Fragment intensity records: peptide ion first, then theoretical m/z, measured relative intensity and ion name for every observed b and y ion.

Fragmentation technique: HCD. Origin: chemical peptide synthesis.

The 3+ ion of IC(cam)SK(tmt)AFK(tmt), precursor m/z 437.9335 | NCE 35
274.122 8 b2
359.710 1 b4^2+
376.276 59 y1
476.323 21 y4^2+
519.839 100 y5^2+
523.344 31 y2
594.381 30 y3
599.855 75 y6^2+
718.412 3 b4

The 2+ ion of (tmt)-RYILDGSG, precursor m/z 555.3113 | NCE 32
163.071 5 y2
220.093 1 y3
335.120 1 y4
386.271 2 b1
388.255 4 b4^2+
445.768 100 b5^2+
474.279 8 b6^2+
517.795 8 b7^2+
662.419 2 b3
775.503 2 b4
890.530 4 b5
947.551 3 b6

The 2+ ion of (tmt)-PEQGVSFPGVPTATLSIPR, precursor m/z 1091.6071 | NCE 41
175.119 44 y1
272.172 84 y2
385.256 15 y3
456.266 100 b2
472.288 22 y4
556.327 39 y11^2+
584.324 78 b3
585.372 6 y5
641.346 98 b4
686.420 16 y6
740.414 81 b5
757.457 19 y7
827.446 87 b6
955.557 54 y9
974.514 52 b7
1111.647 8 y11
1128.589 47 b9
1208.700 53 y12
1227.657 38 b10
1442.800 15 y14
1598.890 9 y16

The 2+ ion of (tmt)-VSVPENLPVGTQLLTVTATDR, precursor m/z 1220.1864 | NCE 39
175.119 19 y1
290.146 2 y2
329.239 37 b1
391.194 2 y3
416.271 100 b2
462.231 4 y4
515.339 63 b3
563.278 8 y5
612.392 1 b4
662.347 4 y6
736.409 1 y14^2+
741.434 8 b5
763.394 7 y7
855.477 23 b6
876.479 5 y8
968.561 21 b7
989.563 4 y9
1117.621 3 y10
1164.683 3 b9
1218.669 3 y11
1275.690 9 y12
1374.759 3 y13
1471.812 34 y14
1584.896 3 y15
1698.938 2 y16
1925.034 9 y18

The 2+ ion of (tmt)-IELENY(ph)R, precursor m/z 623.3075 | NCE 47
175.119 76 y1
343.254 42 b1
418.149 16 y2
472.297 100 b2
532.192 32 y3
585.381 35 b3
661.234 3 y4
714.424 28 b4
774.318 15 y5
828.466 8 b5
903.361 5 y6

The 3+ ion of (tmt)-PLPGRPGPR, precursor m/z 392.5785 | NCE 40
175.119 100 y1
213.627 7 y4^2+
272.172 12 y2
327.223 6 b1
329.193 26 y3
368.714 18 y7^2+
375.745 6 b5^2+
425.256 7 y8^2+
426.246 71 y4
440.307 61 b2
452.782 9 b7^2+
537.360 4 b3
594.381 8 b4
736.421 18 y7

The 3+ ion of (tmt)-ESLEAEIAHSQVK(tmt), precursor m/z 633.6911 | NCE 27
359.213 3 b1
376.276 34 y1
414.250 78 y5^2+
449.769 25 y6^2+
475.344 31 y2
506.311 16 y7^2+
559.329 3 b3
603.403 44 y3
605.319 59 b9^2+
606.351 12 y9^2+
648.835 50 b10^2+
688.371 16 b4
690.435 100 y4
712.865 25 b11^2+
759.409 12 b5
762.399 25 b12^2+
770.930 3 y12^2+
827.494 25 y5
888.451 50 b6
898.531 9 y6
1001.535 22 b7
1072.572 50 b8

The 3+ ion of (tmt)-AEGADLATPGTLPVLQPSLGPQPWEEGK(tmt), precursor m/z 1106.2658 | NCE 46
301.207 7 b1
376.276 5 y1
430.250 12 b2
433.297 15 y2
487.271 8 b3
558.308 9 b4
562.340 11 y3
673.335 100 b5
691.382 11 y4
786.419 37 b6
857.457 41 b7
877.462 6 y5
958.504 24 b8
974.514 27 y6
1112.578 2 b10
1199.626 2 y8
1213.626 2 b11
1256.647 3 y9

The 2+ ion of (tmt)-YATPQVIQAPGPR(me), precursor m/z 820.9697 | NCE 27
189.135 3 y1
286.187 3 y2
393.234 41 b1
440.262 19 y4
464.271 42 b2
511.299 8 y5
565.318 100 b3
639.357 10 y6
752.441 13 y7
790.430 10 b5
851.510 5 y8
889.498 13 b6
1002.582 10 b7
1076.621 65 y10
1130.641 11 b8
1177.669 19 y11
1201.678 20 b9
1248.706 18 y12

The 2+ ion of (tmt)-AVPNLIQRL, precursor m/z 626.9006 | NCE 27
301.207 43 b1
400.276 100 b2
561.353 57 b8^2+
611.371 14 b4
724.456 21 b5
837.540 29 b6
853.525 100 y7
952.594 21 y8

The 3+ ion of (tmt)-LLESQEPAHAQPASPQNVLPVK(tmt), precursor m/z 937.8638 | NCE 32
343.254 8 b1
376.276 20 y1
456.338 4 b2
475.344 3 y2
562.355 6 y8^2+
572.397 100 y3
585.381 9 b3
605.871 1 y9^2+
617.835 56 b9^2+
653.354 45 b10^2+
672.413 4 b4
685.481 39 y4
689.916 11 y11^2+
717.383 95 b11^2+
753.946 1 y12^2+
765.909 4 b12^2+
784.549 8 y5
800.472 8 b5
801.428 16 b13^2+
844.944 16 b14^2+
857.994 5 y14^2+
893.470 2 b15^2+
898.592 9 y6
929.514 42 b6
942.039 5 y16^2+
957.500 5 b16^2+
1014.521 14 b17^2+
1026.567 5 b7
1064.055 16 b18^2+
1070.589 1 y18^2+
1097.604 30 b8
1114.105 1 y19^2+
1120.597 11 b19^2+
1123.704 33 y8
1210.736 9 y9
1218.658 1 b21^2+
1234.663 11 b9
1235.169 2 y21^2+
1281.773 3 y10
1305.700 8 b10
1378.826 32 y11
1433.759 15 b11
1506.884 3 y12
1577.921 3 y13
1601.849 1 b13
1688.880 1 b14